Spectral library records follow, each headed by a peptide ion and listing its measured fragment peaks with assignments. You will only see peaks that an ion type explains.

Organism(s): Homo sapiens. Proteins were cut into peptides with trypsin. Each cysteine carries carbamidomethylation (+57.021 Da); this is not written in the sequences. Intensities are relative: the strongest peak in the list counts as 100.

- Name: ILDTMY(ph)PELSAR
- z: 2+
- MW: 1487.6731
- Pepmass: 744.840
# ProductMz|I|label
342.203|27|b3
443.250|14|b4
446.269|16|y4
574.244|30|y9^2+
672.377|36|y6
688.297|26|y11^2+
735.842|55|precursor-H2O^2+
817.327|19|b6
915.391|100|y7
1046.426|10|y8
1244.499|12|y10-H2O
1262.529|16|y10
1296.560|12|b11-H2O
END
Match confidence: very high, 99%

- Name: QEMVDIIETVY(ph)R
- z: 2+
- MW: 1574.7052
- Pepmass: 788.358
# ProductMz|I|label
258.107|14|b2
372.121|20|b3-NH3
470.209|8|b4-H2O
471.197|21|b4-NH3
488.215|23|b4
517.221|19|y3
586.219|46|b5-NH3
594.292|11|y9^2+
603.248|14|b5
618.263|31|y4
699.300|25|b6-NH3
716.324|30|b6
729.301|9|y5-H2O
730.290|6|y5-NH3
747.308|100|y5
812.392|13|b7-NH3
860.398|39|y6
941.428|6|b8-NH3
973.473|19|y7
1088.501|31|y8
1089.505|40|y8 iso1
1187.571|17|y9
1318.609|41|y10
END
Match confidence: very high, 99%

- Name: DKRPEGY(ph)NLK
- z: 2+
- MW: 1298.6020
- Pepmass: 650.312
# ProductMz|I|label
400.231|3|b3
528.753|1|y8^2+
577.253|2|b9^2+
592.796|6|y9^2+
601.325|4|precursor-H3PO4^2+
626.327|1|b5
900.392|2|y7
1153.506|5|b9
1184.584|12|y9
1299.611|100|precursor
END
Match confidence: very high, 99%